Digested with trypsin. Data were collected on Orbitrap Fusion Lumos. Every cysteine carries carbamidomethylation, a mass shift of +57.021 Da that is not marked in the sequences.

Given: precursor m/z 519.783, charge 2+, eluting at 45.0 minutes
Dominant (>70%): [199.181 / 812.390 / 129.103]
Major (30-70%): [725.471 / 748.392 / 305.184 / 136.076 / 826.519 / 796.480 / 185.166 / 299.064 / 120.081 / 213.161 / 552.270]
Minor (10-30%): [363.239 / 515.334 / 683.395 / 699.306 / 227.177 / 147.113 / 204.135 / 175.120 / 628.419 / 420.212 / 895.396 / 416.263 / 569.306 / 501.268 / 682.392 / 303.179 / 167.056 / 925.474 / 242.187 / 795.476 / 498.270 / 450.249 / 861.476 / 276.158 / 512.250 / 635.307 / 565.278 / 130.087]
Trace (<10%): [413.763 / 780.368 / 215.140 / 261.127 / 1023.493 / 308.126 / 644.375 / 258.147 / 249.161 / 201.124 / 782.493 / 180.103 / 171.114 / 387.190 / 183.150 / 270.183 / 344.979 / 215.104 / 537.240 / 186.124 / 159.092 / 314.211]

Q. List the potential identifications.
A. {"LILM[Oxidation]FEEK": "secure, 99%"}

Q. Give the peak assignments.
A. Imm-F (120.08), y1-H2O (129.10), y1-NH3 (130.09), y1 (147.11), a2 (199.18), b2 (227.18), y2-H2O (258.15), y2 (276.16), y3-H2O (387.19), int. LM[Oxidation]FE (537.24), y4 (552.27), y5-CH4SO (635.31), y5 (699.31), y6-CH4SO (748.39), y6 (812.39), y7-CH4SO (861.48), y7 (925.47)

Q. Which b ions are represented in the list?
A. b2.

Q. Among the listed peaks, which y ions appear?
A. y1, y2, y4, y5, y6 and y7.

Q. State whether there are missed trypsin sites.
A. No, none.